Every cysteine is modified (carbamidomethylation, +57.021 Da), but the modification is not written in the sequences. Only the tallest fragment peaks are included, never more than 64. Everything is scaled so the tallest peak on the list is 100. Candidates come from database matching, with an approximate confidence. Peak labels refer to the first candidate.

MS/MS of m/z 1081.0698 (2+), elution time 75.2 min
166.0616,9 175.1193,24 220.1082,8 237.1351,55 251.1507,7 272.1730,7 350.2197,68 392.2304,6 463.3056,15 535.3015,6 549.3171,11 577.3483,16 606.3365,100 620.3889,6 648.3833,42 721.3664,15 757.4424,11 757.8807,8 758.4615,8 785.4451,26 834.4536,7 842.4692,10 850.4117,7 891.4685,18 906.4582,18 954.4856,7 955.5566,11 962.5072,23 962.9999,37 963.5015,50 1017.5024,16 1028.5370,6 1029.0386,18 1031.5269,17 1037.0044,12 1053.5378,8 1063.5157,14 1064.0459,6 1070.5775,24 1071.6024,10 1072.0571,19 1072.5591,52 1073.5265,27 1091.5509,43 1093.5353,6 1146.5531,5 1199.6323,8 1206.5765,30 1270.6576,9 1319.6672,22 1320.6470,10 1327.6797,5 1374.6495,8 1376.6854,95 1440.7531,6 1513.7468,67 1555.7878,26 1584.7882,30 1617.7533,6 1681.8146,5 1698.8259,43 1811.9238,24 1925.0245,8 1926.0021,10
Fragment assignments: [(175.1193, "y1"), (549.3171, "y5"), (606.3365, "y6"), (721.3664, "y7"), (834.4536, "y8"), (891.4685, "y9"), (962.5072, "y10"), (1091.5509, "y11"), (1206.5765, "y12"), (1319.6672, "y13"), (1376.6854, "y14"), (1513.7468, "y15"), (1584.7882, "y16"), (1698.8259, "y17"), (1811.9238, "y18"), (906.4582, "y18 2+"), (962.9999, "y19 2+"), (1031.5269, "y20 2+"), (237.1351, "b2"), (350.2197, "b3"), (463.3056, "b4"), (577.3483, "b5"), (648.3833, "b6"), (785.4451, "b7"), (842.4692, "b8"), (955.5566, "b9"), (1070.5775, "b10"), (1199.6323, "b11"), (1270.6576, "b12"), (1327.6797, "b13"), (1440.7531, "b14"), (1555.7878, "b15"), (1681.8146, "y17-NH3"), (954.4856, "y19-NH3 2+"), (620.3889, "a6"), (1072.0571, "precursor-H2O 2+"), (1072.5591, "precursor-NH3 2+"), (251.1507, "internal HL"), (963.5015, "y19 2+ M+1")]
Match: VHLLNAHGLDEAGIDGGGIFR (almost certain, 99%)
Mods: none | Precursor mass error: +8.1 ppm | Backbone bonds with an ion: 17 of 20 | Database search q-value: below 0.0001 | Source protein: Ubiquitin-protein ligase E3C (UBE3C, Q15386) | Protein's organism: Homo sapiens | Observed mass: 2160.125 Da | Order not fixed by the main ion series: G17-F20

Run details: Organism(s): Homo sapiens. Enzyme: trypsin. Fragment spectra were generated by HCD and measured on Q Exactive HF.